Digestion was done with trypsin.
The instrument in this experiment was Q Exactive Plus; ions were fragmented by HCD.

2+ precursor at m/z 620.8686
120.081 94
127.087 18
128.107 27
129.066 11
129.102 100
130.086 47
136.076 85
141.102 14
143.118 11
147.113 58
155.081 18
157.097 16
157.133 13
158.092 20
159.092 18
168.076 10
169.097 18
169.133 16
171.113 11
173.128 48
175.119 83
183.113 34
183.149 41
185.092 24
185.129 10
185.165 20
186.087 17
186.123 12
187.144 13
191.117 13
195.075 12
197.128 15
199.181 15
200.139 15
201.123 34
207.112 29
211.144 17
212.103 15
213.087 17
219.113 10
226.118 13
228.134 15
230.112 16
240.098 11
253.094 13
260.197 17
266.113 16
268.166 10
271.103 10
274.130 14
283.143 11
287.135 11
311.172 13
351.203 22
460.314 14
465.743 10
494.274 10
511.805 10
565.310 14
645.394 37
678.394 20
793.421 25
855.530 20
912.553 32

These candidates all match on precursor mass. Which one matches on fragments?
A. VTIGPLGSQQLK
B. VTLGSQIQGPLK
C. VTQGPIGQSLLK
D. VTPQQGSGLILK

Answer: C, VTQGPIGQSLLK.

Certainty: firm, 99%
Fragment ions: y1 +K at 147.113 | y2 +L at 260.197 | y4 +SL at 460.314 | y6 +GQ at 645.394 | y8 +PI at 855.530 | y9 +G at 912.553 | b2 +VT at 201.123 | y1-H2O at 129.102 | y1-NH3 at 130.086 | y10-H2O^2 at 511.805 | b2-H2O at 183.113 | b3-H2O at 311.172 | a2 at 173.128 | internal-GPI at 268.166 | internal-QGP at 283.143 | internal-TQG at 287.135